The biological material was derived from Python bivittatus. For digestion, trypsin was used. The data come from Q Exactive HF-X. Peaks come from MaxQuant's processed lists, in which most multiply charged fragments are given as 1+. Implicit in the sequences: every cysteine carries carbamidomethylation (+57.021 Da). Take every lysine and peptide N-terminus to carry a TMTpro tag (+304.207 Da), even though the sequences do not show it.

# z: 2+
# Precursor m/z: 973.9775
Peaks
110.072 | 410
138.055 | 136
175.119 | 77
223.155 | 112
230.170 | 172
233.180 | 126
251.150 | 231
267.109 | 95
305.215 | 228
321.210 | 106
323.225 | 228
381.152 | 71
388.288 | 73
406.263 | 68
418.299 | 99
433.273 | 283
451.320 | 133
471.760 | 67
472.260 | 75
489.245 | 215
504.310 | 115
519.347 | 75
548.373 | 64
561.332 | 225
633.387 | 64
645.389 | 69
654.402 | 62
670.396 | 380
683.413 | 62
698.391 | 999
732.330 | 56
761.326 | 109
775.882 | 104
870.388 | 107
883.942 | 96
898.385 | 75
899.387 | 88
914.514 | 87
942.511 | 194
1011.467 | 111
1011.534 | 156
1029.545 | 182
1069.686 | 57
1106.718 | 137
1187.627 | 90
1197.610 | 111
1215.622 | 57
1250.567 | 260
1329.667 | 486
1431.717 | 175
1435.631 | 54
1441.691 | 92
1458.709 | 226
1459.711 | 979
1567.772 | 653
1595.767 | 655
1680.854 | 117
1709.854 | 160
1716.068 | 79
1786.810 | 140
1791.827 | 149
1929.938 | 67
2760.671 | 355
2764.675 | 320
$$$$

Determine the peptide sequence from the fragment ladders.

The precursor's neutral mass is 1945.940 Da, given m/z 973.9775 and charge 2+.

b ladder, starting at 1.007 for a proton, read from the N-terminus:
b1 433.273: +432.266 = Q with the terminal +304.21
b2 504.310: +71.037 = A
b3 561.332: +57.022 = G
b4 698.391: +137.059 = H
b6 942.511: +244.120 = a gap consistent with F + P, or L/I + M
b7 1029.545: +87.034 = S
b8 1215.622: +186.077 = W
b9 1329.667: +114.045 = N
b10 1458.709: +129.042 = E
b11 1595.767: +137.058 = H
Last b ion to MH+ minus water: 333.17 = a gap of unknown composition

Sequence with mass gaps: QAGH(244.120 Da)SWNEH(333.17 Da).

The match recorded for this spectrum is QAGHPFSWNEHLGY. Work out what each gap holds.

- PF: calculated 244.121, observed 244.120
- LGY: calculated 333.169, observed 333.17
Calculated mass 1945.940 Da; observed 1945.940 Da.

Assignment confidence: very strong, 99%
Annotation: 110.07 = imm(H) | 305.22 = cleaved tag | 381.15 = internal-NEH | 433.27 = b1 | 489.25 = y4 | 504.31 = b2 | 561.33 = b3 | 670.40 = a4 | 698.39 = b4 | 732.33 = y6 | 761.33 = internal-PFSWNE | 914.51 = a6 | 942.51 = b6 | 1011.53 = b7-18 | 1029.55 = b7 | 1187.63 = a8 | 1197.61 = b8-18 | 1215.62 = b8 | 1329.67 = b9 | 1441.69 = b10-17 | 1458.71 = b10 | 1567.77 = a11 | 1595.77 = b11